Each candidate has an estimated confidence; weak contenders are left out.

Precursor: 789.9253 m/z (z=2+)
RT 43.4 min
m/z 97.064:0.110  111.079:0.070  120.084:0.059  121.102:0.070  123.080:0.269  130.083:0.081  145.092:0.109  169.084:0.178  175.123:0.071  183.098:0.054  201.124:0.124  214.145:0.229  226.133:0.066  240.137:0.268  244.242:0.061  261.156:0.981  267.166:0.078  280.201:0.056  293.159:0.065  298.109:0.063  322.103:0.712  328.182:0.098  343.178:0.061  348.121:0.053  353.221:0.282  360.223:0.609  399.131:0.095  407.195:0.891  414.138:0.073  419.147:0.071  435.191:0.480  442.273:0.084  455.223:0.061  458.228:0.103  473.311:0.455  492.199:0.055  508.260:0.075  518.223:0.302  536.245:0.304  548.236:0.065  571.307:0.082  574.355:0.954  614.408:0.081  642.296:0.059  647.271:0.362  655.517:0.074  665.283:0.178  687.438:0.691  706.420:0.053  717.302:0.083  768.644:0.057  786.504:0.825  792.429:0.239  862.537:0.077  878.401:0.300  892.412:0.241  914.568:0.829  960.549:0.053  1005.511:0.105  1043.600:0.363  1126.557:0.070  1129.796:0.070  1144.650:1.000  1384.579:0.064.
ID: VAC[+47.9847]ITEQVLTLVNK
Assignment confidence: 85%
PTMs: trioxidation on C3
Precursor mass error: +1.6 ppm
Intensity explained: 70%
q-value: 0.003
Protein match: Dolichyl-diphosphooligosaccharide--protein glycosyltransferase subunit 1 (RPN1, P04843)
Organism: Homo sapiens
Order not fixed by the main ion series: V1-C3, N13-K14
Marked peaks: 261.156 [y2], 322.103 [b3], 360.223 [y3], 407.195 [a4], 435.191 [b4], 458.228 [internal TEQV], 473.311 [y4], 518.223 [b5-H2O], 536.245 [b5], 574.355 [y5], 647.271 [b6-H2O], 665.283 [b6], 687.438 [y6], 786.504 [y7], 892.412 [b8], 914.568 [y8], 1005.511 [b9], 1043.600 [y9], 1144.650 [y10]

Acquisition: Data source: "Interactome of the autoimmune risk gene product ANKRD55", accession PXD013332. Sampled organism(s): Homo sapiens. Sample conditions: strain: HEK293; material: cells; genotype: overexpression of FLAG-ANKRD55 isoform 001; extract: total protein extract, FLAG immunoprecipitate; method: nanoLC-MS/MS, LTQ Orbitrap XL, DDA CID. Proteolytic enzyme: trypsin. For these spectra the fragmentation method was CID.